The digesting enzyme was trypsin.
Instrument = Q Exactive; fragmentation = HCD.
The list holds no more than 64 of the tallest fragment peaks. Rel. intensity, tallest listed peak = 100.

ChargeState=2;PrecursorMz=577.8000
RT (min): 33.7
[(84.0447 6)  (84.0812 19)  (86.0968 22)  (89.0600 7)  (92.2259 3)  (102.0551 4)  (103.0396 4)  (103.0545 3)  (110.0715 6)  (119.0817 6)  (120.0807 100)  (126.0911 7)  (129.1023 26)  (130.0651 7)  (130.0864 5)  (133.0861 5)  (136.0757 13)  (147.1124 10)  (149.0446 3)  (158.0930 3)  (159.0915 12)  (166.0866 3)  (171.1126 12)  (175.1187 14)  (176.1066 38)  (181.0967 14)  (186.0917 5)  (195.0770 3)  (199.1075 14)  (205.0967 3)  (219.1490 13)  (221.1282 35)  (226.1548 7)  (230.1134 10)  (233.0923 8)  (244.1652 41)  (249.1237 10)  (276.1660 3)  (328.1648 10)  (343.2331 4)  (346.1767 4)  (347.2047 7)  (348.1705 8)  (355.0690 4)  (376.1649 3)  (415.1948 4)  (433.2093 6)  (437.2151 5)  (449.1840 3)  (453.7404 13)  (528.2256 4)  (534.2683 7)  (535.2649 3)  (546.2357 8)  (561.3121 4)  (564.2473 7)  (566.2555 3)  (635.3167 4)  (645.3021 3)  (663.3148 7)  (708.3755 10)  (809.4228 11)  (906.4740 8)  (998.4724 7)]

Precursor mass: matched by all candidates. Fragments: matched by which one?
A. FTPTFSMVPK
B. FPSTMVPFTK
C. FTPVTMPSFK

A fits best.

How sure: almost certain
Peak labels:
120.0807  immonium F
244.1652  y2
221.1282  a2
129.1023  y1-H2O
84.0812  immonium K-NH3
181.0967  int(TP-H2O)
199.1075  int(TP)
453.7404  y8(2+)
171.1126  int(TP-CO)
809.4228  y7
708.3755  y6
147.1124  y1
249.1237  b2
328.1648  b3-H2O
906.4740  y8
226.1548  y2-H2O
564.2473  int(PTFSM)
663.3148  b6-H2O
433.2093  int(PTFS)
130.0864  y1-NH3
561.3121  y5
346.1767  b3
343.2331  y3